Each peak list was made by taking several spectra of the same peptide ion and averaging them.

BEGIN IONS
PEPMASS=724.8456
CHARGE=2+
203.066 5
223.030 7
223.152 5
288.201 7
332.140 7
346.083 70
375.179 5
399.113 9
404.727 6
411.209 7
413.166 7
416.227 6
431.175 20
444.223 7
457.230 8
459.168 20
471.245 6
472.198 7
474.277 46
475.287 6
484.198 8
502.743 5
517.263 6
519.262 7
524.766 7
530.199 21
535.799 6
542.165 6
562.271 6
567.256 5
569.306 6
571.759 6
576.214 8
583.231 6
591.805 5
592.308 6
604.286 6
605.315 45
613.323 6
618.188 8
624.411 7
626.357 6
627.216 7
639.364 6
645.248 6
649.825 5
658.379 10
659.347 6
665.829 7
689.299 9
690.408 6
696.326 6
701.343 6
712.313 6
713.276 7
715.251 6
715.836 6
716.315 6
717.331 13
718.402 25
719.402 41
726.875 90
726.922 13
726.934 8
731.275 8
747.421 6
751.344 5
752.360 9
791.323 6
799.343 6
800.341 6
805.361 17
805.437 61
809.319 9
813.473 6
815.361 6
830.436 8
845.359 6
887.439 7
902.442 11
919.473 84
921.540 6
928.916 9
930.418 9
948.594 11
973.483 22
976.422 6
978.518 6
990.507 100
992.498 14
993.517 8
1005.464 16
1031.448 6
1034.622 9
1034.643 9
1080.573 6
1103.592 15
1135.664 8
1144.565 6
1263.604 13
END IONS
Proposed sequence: DDDLANSLMWLR
Confidence: secure
Elemental formula: C62H97N17O21S
Calculated mass: 1447.6766 Da
Cleavages seen: 8 of 11
Order not fixed by the main ion series: L11-R12
Assigned peaks: 203.066 [a(2)], 288.201 [y(2)], 346.083 [b(3)], 431.175 [a(4)], 459.168 [b(4)], 474.277 [y(3)], 475.287 [y(3) isotope], 530.199 [b(5)], 605.315 [y(4)], 627.216 [b(6)-NH3], 715.836 [precursor-H2O++], 718.402 [y(5)], 731.275 [b(7)], 805.437 [y(6)], 902.442 [y(7)-NH3], 919.473 [y(7)], 973.483 [y(8)-NH3], 990.507 [y(8)], 1103.592 [y(9)]

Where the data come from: Taxon: Zea mays. Fragmentation | CID.